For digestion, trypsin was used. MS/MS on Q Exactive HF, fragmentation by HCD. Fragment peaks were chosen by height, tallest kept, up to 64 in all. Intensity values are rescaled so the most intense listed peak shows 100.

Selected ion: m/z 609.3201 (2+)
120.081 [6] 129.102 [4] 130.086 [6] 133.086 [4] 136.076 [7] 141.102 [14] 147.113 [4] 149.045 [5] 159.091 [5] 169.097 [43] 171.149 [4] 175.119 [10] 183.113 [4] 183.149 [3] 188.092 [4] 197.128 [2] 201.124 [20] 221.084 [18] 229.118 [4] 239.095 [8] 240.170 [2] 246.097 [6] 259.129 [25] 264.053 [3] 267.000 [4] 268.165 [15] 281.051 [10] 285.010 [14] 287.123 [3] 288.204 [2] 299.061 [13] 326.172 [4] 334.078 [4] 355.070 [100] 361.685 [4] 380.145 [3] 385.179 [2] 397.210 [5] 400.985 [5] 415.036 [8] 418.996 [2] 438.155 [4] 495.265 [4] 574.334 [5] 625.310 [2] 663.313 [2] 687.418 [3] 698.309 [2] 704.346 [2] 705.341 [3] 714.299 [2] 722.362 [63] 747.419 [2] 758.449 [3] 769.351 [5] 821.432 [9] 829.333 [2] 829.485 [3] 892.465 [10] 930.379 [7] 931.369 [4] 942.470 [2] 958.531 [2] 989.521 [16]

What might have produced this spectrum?
DLPAVPTWYR 99%

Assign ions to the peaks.
136.08 immonium Y, 159.09 immonium W, 175.12 y1, 201.12 a2, 229.12 b2, 268.17 internal-PAV, 326.17 b3, 361.69 y5^2, 397.21 b4, 495.27 y8^2, 625.31 y4, 704.35 y5-18, 705.34 y5-17, 722.36 y5, 821.43 y6, 892.47 y7, 989.52 y8

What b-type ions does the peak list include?
b2, b3 and b4.

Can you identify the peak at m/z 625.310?
m/z 625.310 is y4: the last 4 residues (TWYR), charge 1+.

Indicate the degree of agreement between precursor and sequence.
Calculated m/z 609.3193 implies an error of +1.3 ppm.

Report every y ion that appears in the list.
y1, y4, y5, y6, y7 and y8.